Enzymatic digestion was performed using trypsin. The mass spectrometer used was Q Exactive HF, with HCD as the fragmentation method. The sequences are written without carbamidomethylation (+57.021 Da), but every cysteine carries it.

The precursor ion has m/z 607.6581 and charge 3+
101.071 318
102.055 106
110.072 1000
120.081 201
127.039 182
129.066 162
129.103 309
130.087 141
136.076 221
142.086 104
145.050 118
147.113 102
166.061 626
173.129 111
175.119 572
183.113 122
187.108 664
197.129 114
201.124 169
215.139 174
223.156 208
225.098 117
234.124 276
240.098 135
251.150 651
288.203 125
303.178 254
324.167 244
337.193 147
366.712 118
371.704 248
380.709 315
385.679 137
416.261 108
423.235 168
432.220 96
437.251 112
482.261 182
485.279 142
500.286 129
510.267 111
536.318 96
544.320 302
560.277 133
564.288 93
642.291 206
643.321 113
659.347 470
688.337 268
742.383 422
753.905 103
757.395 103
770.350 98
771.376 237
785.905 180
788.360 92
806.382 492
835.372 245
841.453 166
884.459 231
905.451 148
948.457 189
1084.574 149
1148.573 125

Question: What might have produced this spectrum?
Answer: IHSVVHSIIM(+15.99)QQEQR 0.99

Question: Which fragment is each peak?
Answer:
110.072 imm H
251.150 b2
175.119 y1
742.383 y12^2
101.071 imm Q
380.709 b7^2
688.337 y5
303.178 y2
371.704 b7-H2O^2
835.372 y6
324.167 int. HSV
771.376 y6-CH4SO
884.459 y7-CH4SO
223.156 a2
948.457 y7
785.905 y13^2
423.235 int. HSVV
1084.574 y9-CH4SO
337.193 b6^2
560.277 y4
1148.573 y9
643.321 y10^2
437.251 b4
102.055 imm E
753.905 y13-CH4SO^2
536.318 b5
432.220 y3

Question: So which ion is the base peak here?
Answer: That's imm H at m/z 110.072, in other words the immonium ion of histidine.

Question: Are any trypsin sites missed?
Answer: Missed sites: 0.

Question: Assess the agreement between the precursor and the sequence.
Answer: Computed m/z 607.6527, giving +8.9 ppm error.

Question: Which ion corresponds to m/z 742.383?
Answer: Identity of m/z 742.383: y12^2 - the last 12 residues (VVHSIIMQQEQR), charge 2+.